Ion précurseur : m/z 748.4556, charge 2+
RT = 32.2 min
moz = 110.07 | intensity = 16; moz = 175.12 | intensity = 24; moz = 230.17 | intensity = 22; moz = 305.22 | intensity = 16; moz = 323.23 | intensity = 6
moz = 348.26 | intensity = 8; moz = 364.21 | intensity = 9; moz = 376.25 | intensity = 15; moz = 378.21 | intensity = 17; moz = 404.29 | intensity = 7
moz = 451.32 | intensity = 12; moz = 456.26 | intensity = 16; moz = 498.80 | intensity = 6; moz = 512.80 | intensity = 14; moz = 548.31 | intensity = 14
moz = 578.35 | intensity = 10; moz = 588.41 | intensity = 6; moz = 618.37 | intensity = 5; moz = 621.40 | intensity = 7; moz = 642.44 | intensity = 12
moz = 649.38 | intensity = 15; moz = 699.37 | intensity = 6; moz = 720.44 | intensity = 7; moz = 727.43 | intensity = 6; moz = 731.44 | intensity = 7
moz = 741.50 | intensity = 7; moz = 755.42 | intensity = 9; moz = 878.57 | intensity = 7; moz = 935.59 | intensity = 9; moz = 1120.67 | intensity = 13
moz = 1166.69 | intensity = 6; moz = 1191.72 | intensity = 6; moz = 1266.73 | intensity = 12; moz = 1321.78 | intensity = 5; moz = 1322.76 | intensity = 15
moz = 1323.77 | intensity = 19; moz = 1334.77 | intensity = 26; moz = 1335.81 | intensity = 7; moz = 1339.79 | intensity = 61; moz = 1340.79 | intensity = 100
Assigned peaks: 175.12 [y1] | 642.44 [y6] | 741.50 [y7] | 878.57 [y8] | 935.59 [y9] | 1120.67 [y11] | 376.25 [b1] | 618.37 [b4] | 755.42 [b5] | 456.26 [b7++] | 512.80 [b8++] | 548.31 [b9++] | 1321.78 [b11] | 348.26 [a1] | 110.07 [imm H] | 305.22 [whole tag]
Possible peptides:
1. (tmtpro)-AGQGHVGLALLR 0.99
Modified residues: a TMTpro tag on the N-terminus; Formula: C60[13C]7H115N19[15N]2O17; Error: +0.7 ppm; Share of listed intensity explained: 32%; Protein match: Iron-sulfur cluster assembly factor IBA57, mitochondrial (Iba57, Q8CAK1); Position in protein: 314-325; Protein's organism: Mus musculus; Observed mass: 1494.897 Da; Order not shown by the fragments: G2-Q3

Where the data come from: The sample was obtained from Mus musculus. Conditions of this sample: material: medial prefrontal cortex. enzyme=trypsin. The instrument was Orbitrap Fusion Lumos.